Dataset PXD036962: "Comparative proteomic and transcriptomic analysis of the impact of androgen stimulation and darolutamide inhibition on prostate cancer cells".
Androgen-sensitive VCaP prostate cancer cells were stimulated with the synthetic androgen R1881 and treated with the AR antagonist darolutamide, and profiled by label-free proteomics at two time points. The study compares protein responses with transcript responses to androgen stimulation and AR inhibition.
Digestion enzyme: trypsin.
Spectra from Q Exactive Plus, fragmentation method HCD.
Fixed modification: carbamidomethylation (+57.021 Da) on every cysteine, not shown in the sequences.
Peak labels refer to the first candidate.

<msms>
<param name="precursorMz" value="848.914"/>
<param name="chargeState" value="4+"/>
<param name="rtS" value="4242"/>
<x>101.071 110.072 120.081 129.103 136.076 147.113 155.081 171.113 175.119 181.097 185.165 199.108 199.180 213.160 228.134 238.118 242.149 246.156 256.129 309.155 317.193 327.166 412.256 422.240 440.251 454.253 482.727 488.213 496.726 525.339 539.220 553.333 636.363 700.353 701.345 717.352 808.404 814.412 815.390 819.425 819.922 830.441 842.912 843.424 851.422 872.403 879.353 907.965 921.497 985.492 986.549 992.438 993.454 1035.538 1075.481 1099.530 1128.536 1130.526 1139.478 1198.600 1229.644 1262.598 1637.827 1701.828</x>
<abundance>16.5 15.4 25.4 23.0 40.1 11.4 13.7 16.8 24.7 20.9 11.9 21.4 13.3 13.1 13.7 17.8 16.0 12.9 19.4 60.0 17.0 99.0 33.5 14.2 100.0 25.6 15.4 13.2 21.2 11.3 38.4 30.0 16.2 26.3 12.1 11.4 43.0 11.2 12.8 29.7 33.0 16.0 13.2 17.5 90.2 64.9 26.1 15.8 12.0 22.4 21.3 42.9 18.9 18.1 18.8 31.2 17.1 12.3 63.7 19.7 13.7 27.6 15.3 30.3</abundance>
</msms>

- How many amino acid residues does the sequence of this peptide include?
  31 residues.

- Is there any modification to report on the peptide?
  The answer is yes: oxidation on M10 and oxidation on M26.

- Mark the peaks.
  101.07: imm Q
110.07: imm H
136.08: imm Y
155.08: internal PG
171.11: internal IG
175.12: y1
181.10: internal PT-H2O
199.11: internal PT
228.13: internal NL
238.12: internal PGT-H2O
242.15: internal QI
246.16: y2
256.13: internal PGT
309.16: internal PTQ-H2O
317.19: y3
327.17: internal PTQ
440.25: internal PTQI
454.25: y4
488.21: b9-NH3++
496.73: b9++
539.22: b5
553.33: internal PTQII
700.35: y6
808.40: y8-CH4SO
815.39: y7
819.43: y16-CH4SO++
819.92: y16-CH4SO++ isotope
842.91: y16-NH3++
851.42: y16++
872.40: y8
879.35: b8
907.97: y17++
985.49: y9
992.44: b9
1035.54: y10-CH4SO
1075.48: b10-CH4SO
1099.53: y10
1139.48: b10
1198.60: y11-CH4SO
1262.60: y11
1701.83: y16

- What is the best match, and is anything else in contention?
  GQSHEPENLM(ox)PTQIIPGTALYNIGDM(ox)VHAAR
Certainty: confident, 99%

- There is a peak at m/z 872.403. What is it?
  The peak at m/z 872.403 is y8: the last 8 residues (GDMVHAAR), charge 1+.

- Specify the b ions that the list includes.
  b5, b8, b9 and b10.